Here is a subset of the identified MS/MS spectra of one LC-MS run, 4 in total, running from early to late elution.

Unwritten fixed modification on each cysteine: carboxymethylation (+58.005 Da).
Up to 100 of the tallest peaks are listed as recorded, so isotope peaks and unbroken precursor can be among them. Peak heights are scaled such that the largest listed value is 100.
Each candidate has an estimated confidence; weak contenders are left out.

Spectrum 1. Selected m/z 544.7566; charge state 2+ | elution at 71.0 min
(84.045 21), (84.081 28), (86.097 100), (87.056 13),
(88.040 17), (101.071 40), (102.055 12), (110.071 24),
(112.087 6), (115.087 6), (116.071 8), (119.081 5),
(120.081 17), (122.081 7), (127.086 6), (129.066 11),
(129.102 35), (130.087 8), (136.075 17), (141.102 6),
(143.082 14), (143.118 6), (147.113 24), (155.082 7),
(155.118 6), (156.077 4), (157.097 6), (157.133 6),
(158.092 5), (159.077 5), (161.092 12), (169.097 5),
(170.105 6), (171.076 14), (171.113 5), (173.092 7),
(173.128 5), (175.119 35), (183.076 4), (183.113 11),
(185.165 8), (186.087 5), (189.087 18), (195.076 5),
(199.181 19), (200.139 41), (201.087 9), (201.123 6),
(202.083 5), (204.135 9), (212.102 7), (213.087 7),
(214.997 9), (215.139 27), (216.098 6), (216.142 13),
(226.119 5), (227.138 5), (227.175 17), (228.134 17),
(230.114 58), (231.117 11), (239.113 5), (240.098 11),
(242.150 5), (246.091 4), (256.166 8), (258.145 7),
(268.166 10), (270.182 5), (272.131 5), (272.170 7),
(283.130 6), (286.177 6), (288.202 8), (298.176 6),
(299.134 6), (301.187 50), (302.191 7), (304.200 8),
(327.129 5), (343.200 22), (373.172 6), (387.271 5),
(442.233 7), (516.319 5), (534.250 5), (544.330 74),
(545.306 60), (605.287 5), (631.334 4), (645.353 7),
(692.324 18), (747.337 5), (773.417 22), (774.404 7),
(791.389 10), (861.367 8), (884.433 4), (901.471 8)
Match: NLNMEADPGK
Confidence: almost certain
Calculated mass: 1087.4968 Da | Error: +1.7 ppm | Matched intensity: 30% | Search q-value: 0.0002 | Protein match: Basigin (BSG, A0A8I3W5M0) | Precursor neutral mass: 1087.499 Da
Peak annotations:
m/z 84.045: immonium E-H2O
m/z 84.081: immonium K-NH3
m/z 86.097: immonium L/I
m/z 87.056: a1
m/z 88.040: immonium D
m/z 102.055: immonium E
m/z 129.102: y1-H2O
m/z 130.087: y1-NH3
m/z 147.113: y1
m/z 200.139: a2
m/z 204.135: y2
m/z 228.134: b2
m/z 301.187: y3
m/z 302.191: y3 M+1
m/z 747.337: y7
m/z 861.367: y8

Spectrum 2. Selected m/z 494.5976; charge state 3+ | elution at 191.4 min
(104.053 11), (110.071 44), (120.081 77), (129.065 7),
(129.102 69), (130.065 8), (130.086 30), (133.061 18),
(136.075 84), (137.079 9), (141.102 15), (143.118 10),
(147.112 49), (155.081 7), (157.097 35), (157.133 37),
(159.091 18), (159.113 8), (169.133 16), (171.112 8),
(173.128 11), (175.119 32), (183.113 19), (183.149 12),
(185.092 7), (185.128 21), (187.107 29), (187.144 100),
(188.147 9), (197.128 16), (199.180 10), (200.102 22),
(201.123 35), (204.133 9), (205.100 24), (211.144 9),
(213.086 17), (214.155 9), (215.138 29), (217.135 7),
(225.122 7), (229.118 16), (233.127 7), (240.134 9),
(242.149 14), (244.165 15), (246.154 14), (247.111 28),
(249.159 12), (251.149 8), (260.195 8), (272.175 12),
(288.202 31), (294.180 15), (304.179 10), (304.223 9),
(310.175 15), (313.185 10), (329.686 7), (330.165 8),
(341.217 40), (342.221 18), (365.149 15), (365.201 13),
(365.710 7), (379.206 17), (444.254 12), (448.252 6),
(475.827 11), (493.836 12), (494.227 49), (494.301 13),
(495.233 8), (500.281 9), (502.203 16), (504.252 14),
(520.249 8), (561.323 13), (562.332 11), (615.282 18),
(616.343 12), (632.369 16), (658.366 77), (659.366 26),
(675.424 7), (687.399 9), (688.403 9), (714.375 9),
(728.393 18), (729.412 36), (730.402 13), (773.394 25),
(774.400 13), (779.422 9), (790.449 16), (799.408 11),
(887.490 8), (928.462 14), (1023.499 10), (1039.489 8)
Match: IAQLQEALLHCGK
Confidence: almost certain
Calculated mass: 1480.7708 Da | Error: +0.1 ppm | Matched intensity: 20% | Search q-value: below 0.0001 | Precursor neutral mass: 1480.771 Da
Peak annotations:
m/z 110.071: immonium H
m/z 129.102: y1-H2O
m/z 130.086: y1-NH3
m/z 147.112: y1
m/z 157.133: a2
m/z 185.128: b2
m/z 187.107: y2-NH3
m/z 204.133: y2
m/z 313.185: b3
m/z 365.149: y3
m/z 502.203: y4
m/z 520.249: y9-NH3 2+
m/z 615.282: y5
m/z 799.408: y7
m/z 928.462: y8
m/z 1039.489: y9-NH3

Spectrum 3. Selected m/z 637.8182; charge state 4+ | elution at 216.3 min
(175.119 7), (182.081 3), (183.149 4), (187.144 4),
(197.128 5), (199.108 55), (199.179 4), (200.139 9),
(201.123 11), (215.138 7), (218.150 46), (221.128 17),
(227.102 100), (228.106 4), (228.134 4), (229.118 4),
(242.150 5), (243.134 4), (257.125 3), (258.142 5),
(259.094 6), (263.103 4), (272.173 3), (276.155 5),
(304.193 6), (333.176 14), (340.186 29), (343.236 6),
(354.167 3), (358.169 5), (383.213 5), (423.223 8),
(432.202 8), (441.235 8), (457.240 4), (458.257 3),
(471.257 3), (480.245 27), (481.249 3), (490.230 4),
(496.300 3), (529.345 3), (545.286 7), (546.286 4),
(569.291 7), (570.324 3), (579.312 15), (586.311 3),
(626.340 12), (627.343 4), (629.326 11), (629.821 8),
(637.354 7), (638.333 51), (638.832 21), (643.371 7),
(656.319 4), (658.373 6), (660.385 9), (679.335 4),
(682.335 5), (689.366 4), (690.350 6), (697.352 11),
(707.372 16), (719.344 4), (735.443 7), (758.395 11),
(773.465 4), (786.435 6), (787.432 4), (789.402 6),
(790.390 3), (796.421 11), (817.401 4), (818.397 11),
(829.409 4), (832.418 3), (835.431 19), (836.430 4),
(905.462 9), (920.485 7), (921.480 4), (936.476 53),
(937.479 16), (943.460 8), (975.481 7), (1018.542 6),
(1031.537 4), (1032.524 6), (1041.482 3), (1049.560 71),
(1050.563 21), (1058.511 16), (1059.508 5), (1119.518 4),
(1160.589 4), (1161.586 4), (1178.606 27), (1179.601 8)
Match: FFHLIQLGDGSYNLNFYKDEK
Confidence: highly likely
Calculated mass: 2547.2434 Da | Error: +0.1 ppm | Matched intensity: 6% | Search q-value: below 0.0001 | Precursor neutral mass: 2547.244 Da
Peak annotations:
m/z 258.142: y2-H2O
m/z 276.155: y2
m/z 432.202: b3
m/z 545.286: b4
m/z 546.286: b4 M+1
m/z 658.373: b5
m/z 682.335: y5
m/z 786.435: b6
m/z 787.432: b6 M+1
m/z 829.409: y6
m/z 943.460: y7

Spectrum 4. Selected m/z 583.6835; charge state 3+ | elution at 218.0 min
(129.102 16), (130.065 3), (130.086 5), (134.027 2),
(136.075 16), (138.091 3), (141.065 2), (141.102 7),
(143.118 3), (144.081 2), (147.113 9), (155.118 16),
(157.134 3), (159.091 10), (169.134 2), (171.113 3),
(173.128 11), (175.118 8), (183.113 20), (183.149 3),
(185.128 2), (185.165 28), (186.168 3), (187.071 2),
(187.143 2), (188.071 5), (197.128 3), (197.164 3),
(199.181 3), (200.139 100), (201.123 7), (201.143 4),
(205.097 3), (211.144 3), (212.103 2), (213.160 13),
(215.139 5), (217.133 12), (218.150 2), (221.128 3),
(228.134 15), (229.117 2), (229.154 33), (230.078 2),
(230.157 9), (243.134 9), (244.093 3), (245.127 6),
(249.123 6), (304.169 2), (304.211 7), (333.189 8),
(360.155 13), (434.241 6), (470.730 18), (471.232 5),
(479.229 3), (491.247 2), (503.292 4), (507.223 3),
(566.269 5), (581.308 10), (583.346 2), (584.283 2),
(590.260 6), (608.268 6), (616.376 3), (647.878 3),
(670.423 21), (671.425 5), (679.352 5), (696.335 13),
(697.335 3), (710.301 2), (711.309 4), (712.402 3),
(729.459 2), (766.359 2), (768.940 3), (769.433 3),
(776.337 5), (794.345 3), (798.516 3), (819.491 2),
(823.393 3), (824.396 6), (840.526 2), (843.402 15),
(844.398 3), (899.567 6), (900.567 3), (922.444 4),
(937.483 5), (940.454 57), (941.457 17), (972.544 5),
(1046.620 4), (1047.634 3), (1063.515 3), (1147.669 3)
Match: LVLEFTFTKPVLSVR
Confidence: highly likely
Calculated mass: 1748.0236 Da | Error: +2.9 ppm | Matched intensity: 14% | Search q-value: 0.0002 | Protein match: WD repeat domain phosphoinositide-interacting protein 4 (WDR45, A0A2R8MTP4) | Precursor neutral mass: 1748.029 Da
Peak annotations:
m/z 175.118: y1
m/z 185.165: a2
m/z 186.168: a2 M+1
m/z 213.160: b2
m/z 647.878: y11 2+
m/z 670.423: y6
m/z 671.425: y6 M+1
m/z 712.402: y12 2+
m/z 768.940: y13 2+
m/z 798.516: y7
m/z 899.567: y8
m/z 900.567: y8 M+1
m/z 1046.620: y9
m/z 1147.669: y10
Likely co-fragmented peptide: NLPFDFTWK, 2+, precursor 584.29. Ions: y1 147.113, b2 228.134, y2 333.189, y3 434.241, y4 581.308, y5 696.335, y6 843.402, y7 940.454

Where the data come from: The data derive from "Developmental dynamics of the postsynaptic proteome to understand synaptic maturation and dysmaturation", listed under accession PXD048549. The study's record names Callithrix jacchus and Mus musculus. Experimental condition: health: normal; time: adult; extract: postsynaptic density fraction. enzyme=trypsin. Tandem mass spectra were obtained on Q Exactive HF-X by means of HCD fragmentation.